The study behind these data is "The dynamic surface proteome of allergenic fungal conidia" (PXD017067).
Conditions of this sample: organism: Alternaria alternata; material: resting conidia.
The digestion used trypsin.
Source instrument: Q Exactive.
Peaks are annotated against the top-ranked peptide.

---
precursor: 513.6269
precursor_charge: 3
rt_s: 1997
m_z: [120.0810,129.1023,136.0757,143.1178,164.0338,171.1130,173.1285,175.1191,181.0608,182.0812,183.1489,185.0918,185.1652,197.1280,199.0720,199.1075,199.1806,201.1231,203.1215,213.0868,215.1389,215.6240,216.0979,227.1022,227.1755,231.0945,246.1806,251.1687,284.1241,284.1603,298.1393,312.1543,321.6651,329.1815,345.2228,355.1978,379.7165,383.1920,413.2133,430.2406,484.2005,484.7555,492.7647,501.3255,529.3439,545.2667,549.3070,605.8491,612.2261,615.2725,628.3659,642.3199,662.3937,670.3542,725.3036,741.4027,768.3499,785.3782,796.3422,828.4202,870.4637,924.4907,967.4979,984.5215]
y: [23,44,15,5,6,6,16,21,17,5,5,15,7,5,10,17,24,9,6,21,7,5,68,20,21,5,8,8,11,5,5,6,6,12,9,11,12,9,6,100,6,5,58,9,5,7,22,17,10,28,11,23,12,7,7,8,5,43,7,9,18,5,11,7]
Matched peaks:
* 175.1191 = y1 +R
* 345.2228 = y3 +LG
* 501.3255 = y4 +R
* 251.1687 = y4 2+
* 379.7165 = y7 2+ +AAD
* 984.5215 = y9 +PE
* 492.7647 = y9 2+
* 549.3070 = y10 2+ +L
* 605.8491 = y11 2+ +L
* 662.3937 = y12 2+ +I
* 216.0979 = b2 +SQ
* 329.1815 = b3 +I
* 741.4027 = y7-NH3
* 967.4979 = y9-NH3
* 199.0720 = b2-NH3
* 312.1543 = b3-NH3
* 298.1393 = internal PEA
* 484.2005 = internal PEAAD
Match: SQILLPEAADRLGR, almost certain
Modified residues: none
Formula: C66H115N21O21
Precursor mass error: +0.8 ppm
Explained intensity: 32%
Bond coverage: 8 of 13
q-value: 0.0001
Termini: one end was not made by the enzyme
Stretches of unproven order: S1-Q2, P6-E7, A8-D10, L12-G13